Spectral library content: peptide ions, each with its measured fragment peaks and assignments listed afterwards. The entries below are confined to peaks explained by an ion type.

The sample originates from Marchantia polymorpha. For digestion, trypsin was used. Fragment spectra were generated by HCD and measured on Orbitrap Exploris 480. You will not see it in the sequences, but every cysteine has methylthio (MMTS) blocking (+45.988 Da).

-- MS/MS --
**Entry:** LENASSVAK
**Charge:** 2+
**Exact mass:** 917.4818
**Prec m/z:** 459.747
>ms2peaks
129.102 | 239 (y1-H2O);
130.086 | 122 (y1-NH3);
147.113 | 319 (y1);
186.086 | 145 (int. NA);
201.123 | 109 (y2-NH3);
215.138 | 1000 (a2);
218.150 | 316 (y2);
243.134 | 381 (b2);
244.093 | 137 (int. EN);
317.218 | 129 (y3);
404.249 | 203 (y4);
491.282 | 305 (y5);
562.317 | 195 (y6);
676.360 | 979 (y7);
787.391 | 146 (y8-H2O);
805.404 | 279 (y8)
Posterior probability: 99%